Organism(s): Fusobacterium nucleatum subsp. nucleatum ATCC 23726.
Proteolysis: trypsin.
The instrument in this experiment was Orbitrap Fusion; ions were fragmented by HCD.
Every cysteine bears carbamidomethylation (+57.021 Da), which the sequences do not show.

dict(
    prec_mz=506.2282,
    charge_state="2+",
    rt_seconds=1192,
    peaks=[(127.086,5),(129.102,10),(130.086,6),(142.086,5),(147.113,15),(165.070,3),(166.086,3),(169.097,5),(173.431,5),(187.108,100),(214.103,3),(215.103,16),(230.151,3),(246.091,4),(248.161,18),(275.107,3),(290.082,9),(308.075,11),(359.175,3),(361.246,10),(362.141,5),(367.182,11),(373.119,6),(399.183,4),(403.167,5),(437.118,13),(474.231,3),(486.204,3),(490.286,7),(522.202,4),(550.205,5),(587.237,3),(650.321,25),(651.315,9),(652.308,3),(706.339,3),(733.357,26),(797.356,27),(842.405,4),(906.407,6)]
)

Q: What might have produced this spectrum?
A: DVM(ox)CEITK (99%)

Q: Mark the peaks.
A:
147.113 y1
248.161 y2
361.246 y3
490.286 y4
650.321 y5
797.356 y6
399.183 y6++
215.103 b2
362.141 b3
129.102 y1-H2O
130.086 y1-NH3
230.151 y2-H2O
733.357 y6-CH4SO
367.182 y6-CH4SO++
187.108 a2
474.231 p-CH4SO++
290.082 int(CE)
308.075 int(M(ox)C)
403.167 int(CEI)
437.118 int(M(ox)CE)
550.205 int(M(ox)CEI)

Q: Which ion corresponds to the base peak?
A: The identity of the m/z 187.108 peak is a2: the first 2 residues (DV), charge 1+, minus CO.